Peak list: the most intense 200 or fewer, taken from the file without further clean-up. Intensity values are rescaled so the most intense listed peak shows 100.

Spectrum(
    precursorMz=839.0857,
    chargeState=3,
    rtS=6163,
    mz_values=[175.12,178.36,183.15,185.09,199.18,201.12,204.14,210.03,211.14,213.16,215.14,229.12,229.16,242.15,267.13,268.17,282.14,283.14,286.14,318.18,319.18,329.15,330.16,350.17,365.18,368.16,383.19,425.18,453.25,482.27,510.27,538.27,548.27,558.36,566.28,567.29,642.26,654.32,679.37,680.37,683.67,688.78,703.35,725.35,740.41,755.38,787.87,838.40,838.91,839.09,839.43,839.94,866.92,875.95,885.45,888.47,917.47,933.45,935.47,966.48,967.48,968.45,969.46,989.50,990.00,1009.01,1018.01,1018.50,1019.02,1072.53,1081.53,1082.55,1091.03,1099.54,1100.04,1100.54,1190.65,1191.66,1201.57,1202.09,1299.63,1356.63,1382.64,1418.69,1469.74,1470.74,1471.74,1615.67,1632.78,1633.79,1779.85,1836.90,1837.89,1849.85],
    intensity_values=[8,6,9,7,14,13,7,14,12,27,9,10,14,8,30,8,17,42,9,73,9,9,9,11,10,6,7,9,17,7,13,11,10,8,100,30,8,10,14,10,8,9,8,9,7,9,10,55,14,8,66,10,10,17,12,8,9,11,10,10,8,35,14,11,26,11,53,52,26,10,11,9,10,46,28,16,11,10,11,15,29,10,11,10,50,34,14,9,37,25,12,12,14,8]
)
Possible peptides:
- LGFYGLDESDLDKVFHLPTTTF	90%
Modifications: none | Formula: C118H171N25O36 | Precursor error: +1.4 ppm | Bond coverage: 7 of 21 | Source protein: 2-oxoglutarate dehydrogenase complex component E1 (OGDH, Q02218) | Residues: 172-193 | Organism: Homo sapiens | Observed mass: 2514.235 Da | Stretches of unproven order: L1-F3, L6-D12, K13-H16, P18-T20, T21-F22
Assigned peaks:
ion	m/z
y2	267.13
y5	566.28
y6	679.37
y10	1190.65
y17(2+)	989.50
y18(2+)	1018.01
y19(2+)	1099.54
b3	318.18
b5	538.27
b16	1836.90
y3-H2O	350.17
y5-H2O	548.27
y15-NH3(2+)	866.92
y18-H2O(2+)	1009.01
y19-NH3(2+)	1091.03
b17-H2O(2+)	966.48
a5	510.27
p(3+)	839.09
int GLD	286.14
int GFY	368.16
int GFYG	425.18
b3 iso1	319.18
y5 iso1	567.29
y6 iso1	680.37
y18(2+) iso1	1018.50
y19(2+) iso1	1100.04
y19(2+) iso2	1100.54
b16 iso1	1837.89

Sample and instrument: The sample analysed here came from Homo sapiens. The sample: material: lung tissue; clinical group: lung adenocarcinoma tumor; method: nanoLC-MS/MS, Q Exactive Plus, data-dependent, label-free. Method used for fragmentation: HCD.